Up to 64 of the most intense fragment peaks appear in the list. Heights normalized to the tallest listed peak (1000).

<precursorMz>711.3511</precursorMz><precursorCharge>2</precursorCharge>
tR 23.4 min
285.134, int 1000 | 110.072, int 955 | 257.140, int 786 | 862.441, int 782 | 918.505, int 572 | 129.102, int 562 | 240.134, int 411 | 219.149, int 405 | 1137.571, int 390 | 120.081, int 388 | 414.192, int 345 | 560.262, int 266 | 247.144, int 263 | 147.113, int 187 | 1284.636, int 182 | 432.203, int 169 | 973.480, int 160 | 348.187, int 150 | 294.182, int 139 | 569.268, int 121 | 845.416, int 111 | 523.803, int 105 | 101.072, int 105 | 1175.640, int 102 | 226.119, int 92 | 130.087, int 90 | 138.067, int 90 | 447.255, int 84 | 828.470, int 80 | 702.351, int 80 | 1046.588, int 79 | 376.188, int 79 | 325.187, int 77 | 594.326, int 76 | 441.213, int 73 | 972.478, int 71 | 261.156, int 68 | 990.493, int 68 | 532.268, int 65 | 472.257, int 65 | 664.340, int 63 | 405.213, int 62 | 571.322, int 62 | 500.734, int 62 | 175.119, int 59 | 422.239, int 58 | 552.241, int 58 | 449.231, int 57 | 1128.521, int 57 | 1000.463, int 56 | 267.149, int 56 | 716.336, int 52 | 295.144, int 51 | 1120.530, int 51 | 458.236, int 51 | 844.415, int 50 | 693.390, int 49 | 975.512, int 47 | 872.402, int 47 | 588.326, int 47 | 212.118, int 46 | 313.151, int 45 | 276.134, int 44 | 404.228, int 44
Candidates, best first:
1. HFFQPTNQQFK (99%)
Modified residues: none | Calculated monoisotopic mass: 1420.6888 Da | Precursor error: -0.8 ppm | Explained intensity: 70% | Cleavages seen: 9 of 10 | Organism: Homo sapiens
Assigned peaks:
101.072 → imm. Q
110.072 → imm. H
120.081 → imm. F
129.102 → y(1)-H2O
130.087 → y(1)-NH3
147.113 → y(1)
226.119 → internal QP
257.140 → a(2)
267.149 → internal FF-CO
276.134 → internal FQ
285.134 → b(2)
294.182 → y(2)
295.144 → internal FF
313.151 → internal PTN
404.228 → y(3)-H2O
405.213 → y(3)-NH3
414.192 → b(3)-H2O
422.239 → y(3)
432.203 → b(3)
500.734 → b(8)++
532.268 → a(4)
560.262 → b(4)
569.268 → internal PTNQQ
664.340 → y(5)
702.351 → precursor-H2O++
716.336 → internal PTNQQF
844.415 → a(7)
845.416 → y(7)-NH3
862.441 → y(7)
872.402 → b(7)
973.480 → y(8)-NH3
990.493 → y(8)
1000.463 → b(8)
1128.521 → b(9)
1137.571 → y(9)
1284.636 → y(10)
Likely also present: FVEKPQVFVSNK [z=2] - b(2) 247.144, y(2) 261.156, y(3) 348.187, b(3) 376.188, y(4) 447.255, y(5) 594.326, y(6) 693.390, y(8) 918.505, y(10) 1175.640

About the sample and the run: Biological source: Homo sapiens. Sample conditions: run type: fraction series; strain: Hep3B; material: cells; health: hepatocellular carcinoma; method: Q Exactive, data-dependent LC-MS/MS; fraction: fraction 11. Fragment ions were generated by HCD.